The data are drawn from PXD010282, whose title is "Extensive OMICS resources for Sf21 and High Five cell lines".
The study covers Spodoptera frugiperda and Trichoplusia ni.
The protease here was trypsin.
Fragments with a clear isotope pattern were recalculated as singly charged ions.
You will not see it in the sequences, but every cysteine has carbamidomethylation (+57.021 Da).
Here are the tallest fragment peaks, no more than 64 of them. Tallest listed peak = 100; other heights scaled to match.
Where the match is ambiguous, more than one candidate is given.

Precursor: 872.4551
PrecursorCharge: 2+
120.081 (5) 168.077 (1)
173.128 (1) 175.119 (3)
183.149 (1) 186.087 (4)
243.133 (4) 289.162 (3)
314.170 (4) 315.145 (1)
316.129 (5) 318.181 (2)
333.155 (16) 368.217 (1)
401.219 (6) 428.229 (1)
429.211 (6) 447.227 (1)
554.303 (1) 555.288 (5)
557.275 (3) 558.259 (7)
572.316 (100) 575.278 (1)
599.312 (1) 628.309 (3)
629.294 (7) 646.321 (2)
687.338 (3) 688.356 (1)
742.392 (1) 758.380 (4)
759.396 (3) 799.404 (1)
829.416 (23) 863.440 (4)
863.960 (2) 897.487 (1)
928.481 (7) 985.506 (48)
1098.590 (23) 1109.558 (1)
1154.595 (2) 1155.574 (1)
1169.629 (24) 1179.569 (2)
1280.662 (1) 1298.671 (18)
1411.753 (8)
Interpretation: QGFLEALGVAADPSVNR
Confidence: 99%
Competing matches: none
Formula: C76H122N22O25
Calculated mass: 1742.8951 Da
Precursor error: +0.3 ppm
Intensity explained: 94%
Cleavages seen: 13 of 16
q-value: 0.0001
Source protein: Aladin-like (LOC113499421, A0A7E5W4V7)
Organism: Trichoplusia ni
Precursor neutral mass: 1742.896 Da
Matched peaks: 572.316 (y5), 985.506 (y10), 1169.629 (y12), 1098.590 (y11), 829.416 (y8), 1298.671 (y13), 333.155 (b3), 1411.753 (y14), 558.259 (b5-NH3), 629.294 (b6-NH3), 928.481 (y9), 429.211 (b4-NH3), 555.288 (y5-NH3), 316.129 (b3-NH3), 120.081 (imm(F)), 186.087 (b2), 243.133 (LE internal), 314.170 (LEA internal), 758.380 (y7), 557.275 (b5-H2O), 759.396 (b7), 289.162 (y2), 628.309 (b6-H2O), 175.119 (y1), 687.338 (y6), 318.181 (GFL internal), 646.321 (b6), 1154.595 (b12-H2O), 799.404 (b8-NH3), 315.145 (b3-H2O), 575.278 (b5), 168.077 (b2-H2O), 1280.662 (y13-H2O), 1155.574 (b12-NH3), 554.303 (y5-H2O), 447.227 (GFLE internal), 428.229 (b4-H2O), 897.487 (b9-H2O)